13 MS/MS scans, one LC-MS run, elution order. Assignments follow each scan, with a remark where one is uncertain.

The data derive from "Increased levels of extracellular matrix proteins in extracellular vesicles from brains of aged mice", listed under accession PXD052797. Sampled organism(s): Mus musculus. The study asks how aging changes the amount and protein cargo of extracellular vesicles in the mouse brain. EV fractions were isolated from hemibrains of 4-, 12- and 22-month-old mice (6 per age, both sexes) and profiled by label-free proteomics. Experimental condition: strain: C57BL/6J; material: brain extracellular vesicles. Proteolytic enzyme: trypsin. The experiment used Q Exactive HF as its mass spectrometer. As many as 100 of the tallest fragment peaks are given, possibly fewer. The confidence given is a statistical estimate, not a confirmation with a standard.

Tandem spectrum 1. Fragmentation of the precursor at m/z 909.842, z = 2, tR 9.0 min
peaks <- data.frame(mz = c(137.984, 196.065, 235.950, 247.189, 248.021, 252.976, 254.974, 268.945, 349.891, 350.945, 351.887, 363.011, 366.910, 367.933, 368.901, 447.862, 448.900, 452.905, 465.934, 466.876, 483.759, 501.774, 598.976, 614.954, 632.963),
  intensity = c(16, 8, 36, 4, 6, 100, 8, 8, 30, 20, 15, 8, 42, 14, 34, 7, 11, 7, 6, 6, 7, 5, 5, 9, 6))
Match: unknown

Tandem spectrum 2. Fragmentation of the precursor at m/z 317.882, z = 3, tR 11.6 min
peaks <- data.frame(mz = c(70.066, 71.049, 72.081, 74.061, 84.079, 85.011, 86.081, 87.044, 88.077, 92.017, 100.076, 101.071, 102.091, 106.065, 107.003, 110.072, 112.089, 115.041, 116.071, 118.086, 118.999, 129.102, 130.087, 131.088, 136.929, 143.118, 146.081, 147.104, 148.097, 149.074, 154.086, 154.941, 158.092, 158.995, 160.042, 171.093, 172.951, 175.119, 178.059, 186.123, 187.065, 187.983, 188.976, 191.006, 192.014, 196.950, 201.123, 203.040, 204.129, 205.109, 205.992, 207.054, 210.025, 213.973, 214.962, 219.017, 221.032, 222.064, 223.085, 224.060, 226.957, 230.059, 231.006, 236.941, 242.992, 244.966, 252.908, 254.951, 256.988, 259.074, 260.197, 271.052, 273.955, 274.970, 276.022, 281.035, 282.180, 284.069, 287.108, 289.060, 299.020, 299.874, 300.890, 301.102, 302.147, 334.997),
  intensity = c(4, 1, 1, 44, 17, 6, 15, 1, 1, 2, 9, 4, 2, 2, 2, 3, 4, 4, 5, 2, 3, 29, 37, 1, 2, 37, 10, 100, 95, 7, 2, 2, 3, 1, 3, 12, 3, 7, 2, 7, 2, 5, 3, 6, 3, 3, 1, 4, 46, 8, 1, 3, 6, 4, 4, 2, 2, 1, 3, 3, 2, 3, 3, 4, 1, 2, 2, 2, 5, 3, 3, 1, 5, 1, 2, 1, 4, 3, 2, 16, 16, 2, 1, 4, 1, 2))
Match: no peptide assigned

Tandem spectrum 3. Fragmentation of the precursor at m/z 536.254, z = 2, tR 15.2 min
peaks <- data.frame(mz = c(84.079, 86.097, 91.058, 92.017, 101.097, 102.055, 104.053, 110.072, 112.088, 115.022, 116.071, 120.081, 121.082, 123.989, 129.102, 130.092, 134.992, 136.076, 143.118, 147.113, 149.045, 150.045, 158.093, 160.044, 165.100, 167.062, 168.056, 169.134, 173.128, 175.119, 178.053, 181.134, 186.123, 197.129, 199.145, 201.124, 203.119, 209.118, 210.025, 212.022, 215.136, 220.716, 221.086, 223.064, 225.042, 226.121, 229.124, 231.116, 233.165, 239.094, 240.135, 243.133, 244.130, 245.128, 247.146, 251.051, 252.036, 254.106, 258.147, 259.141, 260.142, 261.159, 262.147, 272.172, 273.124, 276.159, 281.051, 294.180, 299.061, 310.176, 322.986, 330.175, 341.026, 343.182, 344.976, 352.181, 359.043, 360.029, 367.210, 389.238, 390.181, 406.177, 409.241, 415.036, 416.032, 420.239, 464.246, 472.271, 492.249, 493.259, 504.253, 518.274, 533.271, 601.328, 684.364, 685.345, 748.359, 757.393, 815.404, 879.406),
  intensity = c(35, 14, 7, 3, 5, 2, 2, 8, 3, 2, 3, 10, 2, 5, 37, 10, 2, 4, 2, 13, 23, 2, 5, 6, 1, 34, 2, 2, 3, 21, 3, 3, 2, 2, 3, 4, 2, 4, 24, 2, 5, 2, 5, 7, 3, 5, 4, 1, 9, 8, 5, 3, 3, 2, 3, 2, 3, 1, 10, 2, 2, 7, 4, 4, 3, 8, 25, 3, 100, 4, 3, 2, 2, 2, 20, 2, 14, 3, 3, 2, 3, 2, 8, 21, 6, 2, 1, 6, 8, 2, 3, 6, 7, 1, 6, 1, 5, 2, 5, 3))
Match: unknown

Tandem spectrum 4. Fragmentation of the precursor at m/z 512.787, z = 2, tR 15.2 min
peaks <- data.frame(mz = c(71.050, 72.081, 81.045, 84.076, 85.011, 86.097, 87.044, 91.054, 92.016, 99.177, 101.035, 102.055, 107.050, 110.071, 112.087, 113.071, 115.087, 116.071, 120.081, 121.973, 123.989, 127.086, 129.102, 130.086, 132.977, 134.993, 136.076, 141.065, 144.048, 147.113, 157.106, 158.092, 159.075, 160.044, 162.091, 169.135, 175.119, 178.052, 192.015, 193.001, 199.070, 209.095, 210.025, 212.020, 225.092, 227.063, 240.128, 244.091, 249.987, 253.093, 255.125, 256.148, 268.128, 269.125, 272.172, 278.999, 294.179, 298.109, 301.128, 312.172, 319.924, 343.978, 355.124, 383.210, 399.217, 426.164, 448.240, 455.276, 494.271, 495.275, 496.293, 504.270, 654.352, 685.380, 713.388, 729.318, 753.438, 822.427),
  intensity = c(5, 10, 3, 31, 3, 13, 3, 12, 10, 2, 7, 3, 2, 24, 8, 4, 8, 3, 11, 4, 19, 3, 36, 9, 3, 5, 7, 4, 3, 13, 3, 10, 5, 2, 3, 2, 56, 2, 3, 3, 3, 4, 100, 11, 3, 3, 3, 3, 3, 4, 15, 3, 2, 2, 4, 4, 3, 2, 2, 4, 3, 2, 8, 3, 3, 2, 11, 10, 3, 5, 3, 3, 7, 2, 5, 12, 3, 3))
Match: DRVSAIAHR
Confidence in the match: favoured, 65%
Competing matches: another sequence or form - outside chance, 35%
Fragment ions: y1 (175.119), immonium H (110.071), immonium L/I (86.097), y1-NH3 (158.092), y8 2+ (455.276), immonium V (72.081), immonium R-NH3 (112.087), y6 (654.352), b7 (713.388), y2 (312.172), y4 (496.293), y3 (383.210), y7 (753.438), parent-NH3 2+ (504.270), y1-H2O (157.106)

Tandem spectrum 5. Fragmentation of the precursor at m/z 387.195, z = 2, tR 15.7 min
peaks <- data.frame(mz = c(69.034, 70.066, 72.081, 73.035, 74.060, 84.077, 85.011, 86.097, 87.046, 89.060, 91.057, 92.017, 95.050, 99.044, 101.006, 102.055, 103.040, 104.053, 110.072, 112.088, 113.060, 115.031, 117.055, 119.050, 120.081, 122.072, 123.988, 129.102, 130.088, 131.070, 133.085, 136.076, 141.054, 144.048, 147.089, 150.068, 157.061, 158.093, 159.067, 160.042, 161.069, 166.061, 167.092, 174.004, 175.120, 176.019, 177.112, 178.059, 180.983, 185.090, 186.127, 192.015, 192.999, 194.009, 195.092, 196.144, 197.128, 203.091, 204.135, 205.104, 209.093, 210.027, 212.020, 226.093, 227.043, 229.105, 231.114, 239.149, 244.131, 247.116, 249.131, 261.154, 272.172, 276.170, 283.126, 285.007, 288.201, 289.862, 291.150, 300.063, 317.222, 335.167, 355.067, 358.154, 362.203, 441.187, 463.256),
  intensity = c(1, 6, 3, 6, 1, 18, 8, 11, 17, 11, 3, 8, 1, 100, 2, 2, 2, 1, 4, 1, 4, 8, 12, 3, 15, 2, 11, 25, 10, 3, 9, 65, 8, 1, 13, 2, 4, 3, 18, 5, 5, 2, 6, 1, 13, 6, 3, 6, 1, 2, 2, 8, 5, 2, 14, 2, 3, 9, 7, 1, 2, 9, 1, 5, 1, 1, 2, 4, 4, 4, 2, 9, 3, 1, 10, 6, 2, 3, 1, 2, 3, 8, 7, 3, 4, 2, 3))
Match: no peptide assigned

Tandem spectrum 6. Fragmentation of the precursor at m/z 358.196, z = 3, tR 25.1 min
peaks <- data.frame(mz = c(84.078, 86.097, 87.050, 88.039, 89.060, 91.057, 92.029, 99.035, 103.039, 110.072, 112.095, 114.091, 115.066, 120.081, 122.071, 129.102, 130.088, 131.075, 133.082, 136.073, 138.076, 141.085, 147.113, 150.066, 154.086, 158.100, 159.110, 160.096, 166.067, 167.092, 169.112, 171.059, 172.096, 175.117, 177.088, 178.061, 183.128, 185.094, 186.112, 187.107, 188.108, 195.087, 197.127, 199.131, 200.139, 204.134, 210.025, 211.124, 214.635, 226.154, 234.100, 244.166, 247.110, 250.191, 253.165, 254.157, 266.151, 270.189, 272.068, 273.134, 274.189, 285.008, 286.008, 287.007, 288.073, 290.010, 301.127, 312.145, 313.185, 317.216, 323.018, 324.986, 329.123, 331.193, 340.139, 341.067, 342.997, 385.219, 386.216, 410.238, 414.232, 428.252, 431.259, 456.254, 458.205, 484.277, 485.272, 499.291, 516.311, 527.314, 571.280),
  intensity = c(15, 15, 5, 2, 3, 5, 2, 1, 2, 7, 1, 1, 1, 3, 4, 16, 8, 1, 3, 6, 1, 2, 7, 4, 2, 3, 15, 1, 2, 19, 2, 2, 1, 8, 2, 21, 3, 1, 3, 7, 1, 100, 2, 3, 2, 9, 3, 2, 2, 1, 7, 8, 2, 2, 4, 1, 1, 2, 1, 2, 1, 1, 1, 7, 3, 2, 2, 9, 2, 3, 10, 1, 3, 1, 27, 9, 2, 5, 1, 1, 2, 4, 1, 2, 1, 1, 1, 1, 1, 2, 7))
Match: LRDADANLGK
Confidence in the match: secure, 99%
Intensity explained: 23%; Organism: Mus musculus
Fragment ions: y1-H2O (129.102), immonium L/I (86.097), y3 2+ (159.110), y2 (204.134), y1-NH3 (130.088), y1 (147.113), y2-NH3 (187.107), b5 (571.280), b3 (385.219), b2-NH3 (253.165), y3 (317.216), b4 (456.254), y4-NH3 (414.232), immonium D (88.039), b2 (270.189), y2-NH3 isotope (188.108), y5-NH3 (485.272), y4 (431.259)

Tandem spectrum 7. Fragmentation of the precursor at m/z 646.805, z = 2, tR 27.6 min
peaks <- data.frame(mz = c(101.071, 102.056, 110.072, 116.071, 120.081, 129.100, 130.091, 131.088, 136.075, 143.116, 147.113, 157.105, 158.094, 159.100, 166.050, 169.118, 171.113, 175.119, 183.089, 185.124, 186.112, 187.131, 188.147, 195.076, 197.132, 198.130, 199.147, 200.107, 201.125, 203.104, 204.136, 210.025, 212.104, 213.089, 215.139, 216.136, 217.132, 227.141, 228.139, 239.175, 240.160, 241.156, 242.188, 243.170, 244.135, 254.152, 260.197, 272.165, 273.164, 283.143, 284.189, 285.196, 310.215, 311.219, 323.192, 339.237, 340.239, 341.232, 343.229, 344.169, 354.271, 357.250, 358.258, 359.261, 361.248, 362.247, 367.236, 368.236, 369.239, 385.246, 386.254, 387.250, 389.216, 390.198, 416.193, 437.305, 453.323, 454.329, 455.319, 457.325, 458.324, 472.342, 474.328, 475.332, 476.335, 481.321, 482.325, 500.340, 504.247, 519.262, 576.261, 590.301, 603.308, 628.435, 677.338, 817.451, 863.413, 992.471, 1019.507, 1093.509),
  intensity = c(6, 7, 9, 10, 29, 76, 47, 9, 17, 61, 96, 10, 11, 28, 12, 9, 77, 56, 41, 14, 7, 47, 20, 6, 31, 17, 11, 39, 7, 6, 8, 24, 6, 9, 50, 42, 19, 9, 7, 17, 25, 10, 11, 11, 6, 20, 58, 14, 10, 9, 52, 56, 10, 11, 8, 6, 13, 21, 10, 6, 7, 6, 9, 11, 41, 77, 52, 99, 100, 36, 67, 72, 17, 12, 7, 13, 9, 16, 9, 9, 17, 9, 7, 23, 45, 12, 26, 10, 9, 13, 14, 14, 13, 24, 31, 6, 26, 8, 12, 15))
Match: AQTEWSAGTWR
Confidence in the match: probable, 90%
Intensity explained: 10%; Organism: Mus musculus
Fragment ions: y1 (175.119), b2 (200.107), y6 (677.338), y7 (863.413), y9 (1093.509), y5 (590.301), y4 (519.262), y1-NH3 (158.094), b3-H2O (283.143), y8 (992.471), immonium E (102.056), y2-NH3 (344.169), immonium Q (101.071)

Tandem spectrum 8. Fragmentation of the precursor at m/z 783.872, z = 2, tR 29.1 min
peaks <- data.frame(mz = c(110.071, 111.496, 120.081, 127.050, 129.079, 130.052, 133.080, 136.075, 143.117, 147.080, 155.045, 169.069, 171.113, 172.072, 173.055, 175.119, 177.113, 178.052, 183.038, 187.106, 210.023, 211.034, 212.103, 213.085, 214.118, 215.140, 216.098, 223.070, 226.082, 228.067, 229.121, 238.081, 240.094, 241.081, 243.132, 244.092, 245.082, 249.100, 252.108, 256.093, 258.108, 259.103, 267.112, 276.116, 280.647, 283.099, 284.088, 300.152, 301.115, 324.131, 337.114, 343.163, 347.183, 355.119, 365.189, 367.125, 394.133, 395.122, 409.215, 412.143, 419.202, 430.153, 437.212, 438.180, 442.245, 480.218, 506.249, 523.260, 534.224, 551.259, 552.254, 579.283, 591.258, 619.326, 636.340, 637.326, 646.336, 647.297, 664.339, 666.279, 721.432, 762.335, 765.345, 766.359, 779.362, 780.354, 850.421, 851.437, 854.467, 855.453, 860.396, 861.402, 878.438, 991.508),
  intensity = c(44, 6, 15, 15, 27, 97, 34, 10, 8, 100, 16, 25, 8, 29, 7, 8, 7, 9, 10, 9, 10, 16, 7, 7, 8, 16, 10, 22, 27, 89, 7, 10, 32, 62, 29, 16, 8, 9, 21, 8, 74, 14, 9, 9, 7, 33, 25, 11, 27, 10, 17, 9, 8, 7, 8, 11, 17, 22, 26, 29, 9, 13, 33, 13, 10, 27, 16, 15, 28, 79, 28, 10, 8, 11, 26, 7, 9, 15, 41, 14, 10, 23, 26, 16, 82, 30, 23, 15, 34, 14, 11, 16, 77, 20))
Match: not identified

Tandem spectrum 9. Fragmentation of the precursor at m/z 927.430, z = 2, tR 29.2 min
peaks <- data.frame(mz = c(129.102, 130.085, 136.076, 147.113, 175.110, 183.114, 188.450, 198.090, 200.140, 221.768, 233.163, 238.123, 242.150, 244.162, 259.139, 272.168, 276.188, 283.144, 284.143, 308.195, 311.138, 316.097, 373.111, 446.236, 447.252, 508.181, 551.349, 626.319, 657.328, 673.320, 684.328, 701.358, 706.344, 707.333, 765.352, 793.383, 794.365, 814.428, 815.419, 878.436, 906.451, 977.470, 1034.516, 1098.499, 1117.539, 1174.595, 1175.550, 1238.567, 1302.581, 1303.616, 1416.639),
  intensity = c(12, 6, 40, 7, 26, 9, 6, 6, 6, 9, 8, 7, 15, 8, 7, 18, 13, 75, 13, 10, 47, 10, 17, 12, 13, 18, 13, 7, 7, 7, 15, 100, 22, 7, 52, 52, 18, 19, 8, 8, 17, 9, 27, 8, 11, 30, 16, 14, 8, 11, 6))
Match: YFLQGM(ox)GYIPSASM(ox)TR
Confidence in the match: uncertain, 60%
Competing matches: another sequence or form - uncertain, 40%
Fragment ions: y7-CH4SO (701.358), a2 (283.144), y7 (765.352), b2 (311.138), immonium Y (136.076), y4-CH4SO (446.236), y8 (878.436), y12 (1302.581), y2-NH3 (259.139)

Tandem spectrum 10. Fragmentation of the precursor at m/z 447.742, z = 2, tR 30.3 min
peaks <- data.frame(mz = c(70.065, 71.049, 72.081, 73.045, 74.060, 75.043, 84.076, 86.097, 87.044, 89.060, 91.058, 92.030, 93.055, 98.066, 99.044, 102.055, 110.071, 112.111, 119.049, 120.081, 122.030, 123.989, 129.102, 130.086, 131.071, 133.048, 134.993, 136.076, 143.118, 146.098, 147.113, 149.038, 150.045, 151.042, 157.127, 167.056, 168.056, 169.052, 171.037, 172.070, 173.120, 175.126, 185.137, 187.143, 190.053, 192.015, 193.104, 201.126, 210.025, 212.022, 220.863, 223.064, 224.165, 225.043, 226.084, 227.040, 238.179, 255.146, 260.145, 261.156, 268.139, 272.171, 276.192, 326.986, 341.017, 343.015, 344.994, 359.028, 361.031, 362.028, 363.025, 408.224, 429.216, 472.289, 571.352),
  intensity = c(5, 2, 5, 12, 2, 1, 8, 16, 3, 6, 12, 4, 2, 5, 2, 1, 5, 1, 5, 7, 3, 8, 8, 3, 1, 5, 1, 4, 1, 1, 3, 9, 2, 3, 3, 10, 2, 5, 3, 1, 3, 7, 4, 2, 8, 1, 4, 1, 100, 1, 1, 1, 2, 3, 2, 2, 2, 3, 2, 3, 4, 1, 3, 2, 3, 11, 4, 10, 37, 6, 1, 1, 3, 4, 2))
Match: no peptide assigned

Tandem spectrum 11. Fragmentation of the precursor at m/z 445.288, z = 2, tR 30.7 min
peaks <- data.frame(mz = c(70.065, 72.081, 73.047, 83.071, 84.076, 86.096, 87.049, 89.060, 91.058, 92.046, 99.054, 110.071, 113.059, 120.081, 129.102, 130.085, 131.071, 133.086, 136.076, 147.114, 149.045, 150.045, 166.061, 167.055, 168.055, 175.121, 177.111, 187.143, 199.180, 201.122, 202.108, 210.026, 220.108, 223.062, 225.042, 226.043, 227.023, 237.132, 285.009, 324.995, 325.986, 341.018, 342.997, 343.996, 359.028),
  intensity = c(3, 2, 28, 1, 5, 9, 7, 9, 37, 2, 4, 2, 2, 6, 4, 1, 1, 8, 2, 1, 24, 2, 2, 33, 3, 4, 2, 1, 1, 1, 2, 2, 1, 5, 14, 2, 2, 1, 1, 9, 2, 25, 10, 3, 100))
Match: no peptide assigned

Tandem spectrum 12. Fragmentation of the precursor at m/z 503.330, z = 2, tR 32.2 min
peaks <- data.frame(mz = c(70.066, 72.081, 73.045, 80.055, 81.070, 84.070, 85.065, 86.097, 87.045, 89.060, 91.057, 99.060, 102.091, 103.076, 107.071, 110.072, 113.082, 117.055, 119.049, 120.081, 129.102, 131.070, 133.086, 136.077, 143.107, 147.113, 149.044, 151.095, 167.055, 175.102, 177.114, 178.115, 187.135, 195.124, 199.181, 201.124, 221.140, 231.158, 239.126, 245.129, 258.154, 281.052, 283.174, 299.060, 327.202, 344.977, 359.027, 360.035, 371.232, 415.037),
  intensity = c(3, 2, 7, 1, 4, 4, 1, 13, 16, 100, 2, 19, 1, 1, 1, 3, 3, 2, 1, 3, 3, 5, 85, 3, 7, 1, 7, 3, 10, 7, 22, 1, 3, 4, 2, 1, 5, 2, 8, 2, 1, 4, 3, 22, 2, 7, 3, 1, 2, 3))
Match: no peptide assigned

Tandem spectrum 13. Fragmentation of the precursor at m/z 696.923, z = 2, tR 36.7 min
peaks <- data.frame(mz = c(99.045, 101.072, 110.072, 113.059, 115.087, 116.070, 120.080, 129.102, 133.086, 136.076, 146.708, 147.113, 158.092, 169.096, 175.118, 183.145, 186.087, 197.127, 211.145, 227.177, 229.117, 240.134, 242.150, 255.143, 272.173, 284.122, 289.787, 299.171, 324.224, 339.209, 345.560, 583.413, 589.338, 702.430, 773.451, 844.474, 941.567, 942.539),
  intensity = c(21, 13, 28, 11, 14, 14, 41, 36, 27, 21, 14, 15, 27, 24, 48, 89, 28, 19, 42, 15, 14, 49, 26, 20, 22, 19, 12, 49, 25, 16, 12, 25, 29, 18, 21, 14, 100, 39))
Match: AGLPLPAALAFVPR
Confidence in the match: secure, 99%
Intensity explained: 41%; Organism: Mus musculus
Fragment ions: y9 (941.567), int PAA (240.134), y1 (175.118), immonium F (120.080), y5 (589.338), y1-NH3 (158.092), b3 (242.150), y2 (272.173), y7 (773.451), y2-NH3 (255.143), y6 (702.430), b4 (339.209), a2 (101.072)